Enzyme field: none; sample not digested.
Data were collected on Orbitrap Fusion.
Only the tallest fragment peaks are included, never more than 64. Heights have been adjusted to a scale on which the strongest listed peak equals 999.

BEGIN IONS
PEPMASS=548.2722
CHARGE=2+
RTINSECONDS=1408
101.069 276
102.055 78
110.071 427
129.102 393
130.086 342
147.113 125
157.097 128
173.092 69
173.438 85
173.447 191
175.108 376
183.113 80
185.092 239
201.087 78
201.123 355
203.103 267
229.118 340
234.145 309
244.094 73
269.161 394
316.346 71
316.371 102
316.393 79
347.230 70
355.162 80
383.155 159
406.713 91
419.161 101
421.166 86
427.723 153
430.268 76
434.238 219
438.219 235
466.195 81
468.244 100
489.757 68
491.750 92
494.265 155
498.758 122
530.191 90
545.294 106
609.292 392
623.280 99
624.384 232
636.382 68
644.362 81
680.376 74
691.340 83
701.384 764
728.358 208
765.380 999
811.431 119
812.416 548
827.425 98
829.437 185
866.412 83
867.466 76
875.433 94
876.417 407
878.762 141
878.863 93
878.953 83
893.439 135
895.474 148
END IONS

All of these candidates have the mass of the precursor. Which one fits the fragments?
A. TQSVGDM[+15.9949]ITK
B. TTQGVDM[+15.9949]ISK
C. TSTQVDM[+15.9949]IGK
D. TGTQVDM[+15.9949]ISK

B fits best.

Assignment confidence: very high
Peak identities: 101.07 -> immonium Q, 129.10 -> y1-H2O, 130.09 -> y1-NH3, 147.11 -> y1, 175.11 -> a2, 185.09 -> b2-H2O, 203.10 -> b2, 234.15 -> y2, 347.23 -> y3, 419.16 -> int. GVDM[+15.9949], 430.27 -> y4-CH4SO, 438.22 -> y8-H2O^2, 494.27 -> y4, 545.29 -> y5-CH4SO, 609.29 -> y5, 644.36 -> y6-CH4SO, 691.34 -> y6-NH3, 701.38 -> y7-CH4SO, 765.38 -> y7, 829.44 -> y8-CH4SO, 875.43 -> y8-H2O, 876.42 -> y8-NH3, 893.44 -> y8